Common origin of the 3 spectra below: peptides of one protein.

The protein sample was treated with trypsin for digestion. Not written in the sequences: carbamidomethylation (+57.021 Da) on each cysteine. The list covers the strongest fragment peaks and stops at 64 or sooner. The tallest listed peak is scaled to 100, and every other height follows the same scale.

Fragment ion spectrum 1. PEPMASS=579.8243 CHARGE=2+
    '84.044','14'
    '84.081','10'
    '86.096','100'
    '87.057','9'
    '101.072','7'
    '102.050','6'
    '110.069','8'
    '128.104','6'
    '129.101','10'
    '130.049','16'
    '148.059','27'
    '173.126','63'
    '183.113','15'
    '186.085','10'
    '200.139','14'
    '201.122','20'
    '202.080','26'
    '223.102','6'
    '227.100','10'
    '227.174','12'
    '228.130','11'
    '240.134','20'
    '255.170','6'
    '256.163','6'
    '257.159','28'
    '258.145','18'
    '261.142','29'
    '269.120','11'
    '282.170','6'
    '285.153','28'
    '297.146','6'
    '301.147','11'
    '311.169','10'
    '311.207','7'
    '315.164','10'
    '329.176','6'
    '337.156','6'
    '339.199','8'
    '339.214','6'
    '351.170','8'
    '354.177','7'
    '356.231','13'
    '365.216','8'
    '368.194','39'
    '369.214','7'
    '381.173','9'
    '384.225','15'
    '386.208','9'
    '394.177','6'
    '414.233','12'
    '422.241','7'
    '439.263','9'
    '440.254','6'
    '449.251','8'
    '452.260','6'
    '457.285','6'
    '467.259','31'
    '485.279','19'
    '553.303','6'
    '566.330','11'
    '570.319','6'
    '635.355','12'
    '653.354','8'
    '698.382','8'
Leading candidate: TVGAGVVSNIIE
Estimated confidence: 99%
Interpreted peaks: 84.044 E-H2O immonium; 86.096 L/I immonium; 130.049 y1-H2O; 148.059 y1; 173.126 a2; 183.113 b2-H2O; 186.085 internal GAG; 201.122 b2; 202.080 internal SN; 227.174 internal II; 240.134 b3-H2O; 256.163 internal GVV; 258.145 b3; 261.142 y2; 285.153 internal VGAG; 301.147 internal VSN; 311.169 b4-H2O; 315.164 internal SNI; 329.176 b4; 368.194 b5-H2O; 386.208 b5; 414.233 internal VSNI; 467.259 b6-H2O; 485.279 b6; 566.330 b7-H2O; 653.354 b8-H2O

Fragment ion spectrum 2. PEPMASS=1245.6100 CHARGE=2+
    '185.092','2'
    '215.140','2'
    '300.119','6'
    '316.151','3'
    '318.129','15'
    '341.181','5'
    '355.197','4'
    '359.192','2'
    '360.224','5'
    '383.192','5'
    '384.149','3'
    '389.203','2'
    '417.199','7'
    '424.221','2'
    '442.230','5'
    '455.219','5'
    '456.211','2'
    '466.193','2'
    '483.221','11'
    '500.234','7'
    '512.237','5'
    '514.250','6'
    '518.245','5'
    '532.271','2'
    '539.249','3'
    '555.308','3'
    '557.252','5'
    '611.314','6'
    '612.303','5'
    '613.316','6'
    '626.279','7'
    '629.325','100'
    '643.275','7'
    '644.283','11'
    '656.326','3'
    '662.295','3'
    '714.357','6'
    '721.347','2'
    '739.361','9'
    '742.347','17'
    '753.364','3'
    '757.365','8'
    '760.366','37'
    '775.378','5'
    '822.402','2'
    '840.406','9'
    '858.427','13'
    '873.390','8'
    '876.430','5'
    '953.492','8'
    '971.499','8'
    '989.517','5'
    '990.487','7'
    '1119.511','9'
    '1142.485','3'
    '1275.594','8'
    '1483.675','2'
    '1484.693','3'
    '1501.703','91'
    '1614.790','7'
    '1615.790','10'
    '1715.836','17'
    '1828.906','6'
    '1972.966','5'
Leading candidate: TTDVTGSITLPEGVEMVMPGDNVK
Estimated confidence: 99%
Interpreted peaks: 185.092 b2-H2O; 215.140 internal IT; 300.119 b3-H2O; 316.151 internal TDV; 318.129 b3; 359.192 internal TGSI; 360.224 y3; 383.192 internal PEGV; 384.149 internal PGDN; 389.203 a4; 417.199 b4; 483.221 internal PGDNV; 500.234 b5-H2O; 512.237 internal PEGVE; 518.245 b5; 532.271 y5; 557.252 b6-H2O; 611.314 y6-H2O; 612.303 y6-NH3; 629.325 y6; 643.275 internal PEGVEM; 644.283 b7-H2O; 662.295 b7; 742.347 y7-H2O; 757.365 b8-H2O; 760.366 y7; 775.378 b8; 858.427 y16++; 876.430 b9; 971.499 b10-H2O; 989.517 b10; 990.487 y9; 1119.511 y10; 1275.594 y12; 1483.675 y14-H2O; 1484.693 y14-NH3; 1501.703 y14; 1614.790 y15; 1615.790 y15 M+1; 1715.836 y16; 1828.906 y17; 1972.966 y19

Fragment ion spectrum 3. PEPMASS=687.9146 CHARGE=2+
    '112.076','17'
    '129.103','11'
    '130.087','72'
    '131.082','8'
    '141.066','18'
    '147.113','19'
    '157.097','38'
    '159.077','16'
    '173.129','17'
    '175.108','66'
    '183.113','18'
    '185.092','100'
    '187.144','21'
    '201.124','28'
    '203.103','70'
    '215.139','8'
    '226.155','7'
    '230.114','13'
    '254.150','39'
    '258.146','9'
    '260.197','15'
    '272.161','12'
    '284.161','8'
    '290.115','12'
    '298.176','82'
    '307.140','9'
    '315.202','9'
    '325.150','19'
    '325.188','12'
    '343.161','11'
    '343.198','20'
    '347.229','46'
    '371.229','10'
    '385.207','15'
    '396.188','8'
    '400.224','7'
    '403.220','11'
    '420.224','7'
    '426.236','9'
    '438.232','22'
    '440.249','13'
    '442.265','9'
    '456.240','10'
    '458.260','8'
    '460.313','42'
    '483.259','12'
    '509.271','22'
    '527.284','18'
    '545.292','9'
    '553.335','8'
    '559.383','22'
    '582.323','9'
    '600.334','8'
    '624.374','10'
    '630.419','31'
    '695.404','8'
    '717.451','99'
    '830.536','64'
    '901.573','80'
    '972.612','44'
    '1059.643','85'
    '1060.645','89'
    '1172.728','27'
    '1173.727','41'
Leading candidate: TTLSAAISAVLSLK
Estimated confidence: 99%
Interpreted peaks: 129.103 y1-H2O; 130.087 y1-NH3; 131.082 internal SA-CO; 141.066 internal SA-H2O; 147.113 y1; 159.077 internal SA; 173.129 internal LS-CO; 175.108 a2; 183.113 internal LS-H2O; 185.092 b2-H2O; 187.144 internal TL-CO; 201.124 internal LS; 203.103 b2; 215.139 internal TL; 230.114 internal SAA; 254.150 internal LSA-H2O; 258.146 internal SAV; 260.197 y2; 272.161 internal LSA; 298.176 b3-H2O; 343.198 internal LSAA; 347.229 y3; 371.229 internal ISAV; 385.207 b4-H2O; 403.220 b4; 460.313 y4; 527.284 b6-H2O; 545.292 b6; 559.383 y5; 630.419 y6; 717.451 y7; 830.536 y8; 901.573 y9; 972.612 y10; 1059.643 y11; 1060.645 y11 M+1; 1172.728 y12

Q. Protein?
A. Elongation factor Tu (tuf, P56003, Helicobacter pylori).

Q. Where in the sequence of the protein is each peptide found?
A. TTLSAAISAVLSLK (26-39), TTDVTGSITLPEGVEMVMPGDNVK (340-363), TVGAGVVSNIIE (388-399).

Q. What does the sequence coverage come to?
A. Coverage 13% (50/399 residues).